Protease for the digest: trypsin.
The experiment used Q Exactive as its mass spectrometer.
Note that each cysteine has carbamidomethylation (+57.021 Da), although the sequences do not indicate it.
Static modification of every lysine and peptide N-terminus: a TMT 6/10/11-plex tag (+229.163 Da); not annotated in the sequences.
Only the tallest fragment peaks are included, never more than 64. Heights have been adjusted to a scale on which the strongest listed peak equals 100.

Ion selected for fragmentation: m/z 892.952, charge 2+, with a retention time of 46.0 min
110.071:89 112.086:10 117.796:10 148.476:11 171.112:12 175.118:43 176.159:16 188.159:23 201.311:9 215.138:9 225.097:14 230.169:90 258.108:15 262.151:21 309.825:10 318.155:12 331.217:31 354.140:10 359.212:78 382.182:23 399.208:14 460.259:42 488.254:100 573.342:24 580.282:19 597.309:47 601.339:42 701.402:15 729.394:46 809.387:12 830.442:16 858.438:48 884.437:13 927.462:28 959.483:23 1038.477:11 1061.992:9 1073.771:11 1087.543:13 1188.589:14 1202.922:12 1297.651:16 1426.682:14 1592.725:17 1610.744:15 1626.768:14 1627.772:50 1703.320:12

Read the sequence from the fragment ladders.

The precursor appears at m/z 892.952 with charge 2+; its neutral mass is 1783.889 Da.

The y ions, taken from the C-terminus, build up from water plus a proton (19.018):
y1 175.118: +156.100 = R
y2 262.151: +87.033 = S
y3 399.208: +137.057 = H
y5 597.309: +198.101 = maybe P + T; order not shown
y(n) 927.462: +330.153 = a stretch of undetermined residues
y(n) 1297.651: +370.189 = a stretch of undetermined residues
y(n) 1426.682: +129.031 = E
Last y -> MH+ (whole peptide): 358.21 = E with the terminal +229.16

b ladder as read from the N-terminus, with a proton (1.007) as the base:
b1 359.212: +358.205 = E with the terminal +229.16
b2 488.254: +129.042 = E
b3 601.339: +113.085 = L/I
b4 729.394: +128.055 = Q
b5 858.438: +129.044 = E
b6 959.483: +101.045 = T
b7 1087.543: +128.060 = Q
b8 1188.589: +101.046 = T

These steps get as far as EELQETQT{198.101}HSR, leaving the gaps open. Read L as L or I.

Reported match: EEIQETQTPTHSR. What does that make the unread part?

The gap of 198.101 is PT, calculated 198.100.
Calculated mass 1783.890 Da; observed 1783.889 Da.

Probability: 99%
Fragment ions:
- y1, 175.118
- y2, 262.151
- y3, 399.208
- y5, 597.309
- y8, 927.462
- y11, 1297.651
- y12, 1426.682
- b1, 359.212
- b2, 488.254
- b3, 601.339
- b4, 729.394
- b5, 858.438
- b6, 959.483
- b7, 1087.543
- b8, 1188.589
- y3-17, 382.182
- y5-17, 580.282
- y7-17, 809.387
- a1, 331.217
- a2, 460.259
- a3, 573.342
- a4, 701.402
- a5, 830.442
- p-17(2+), 884.437
- internal-HS, 225.097
- internal-QE, 258.108
- imm H, 110.071
- imm R-17, 112.086
- intact tag, 230.169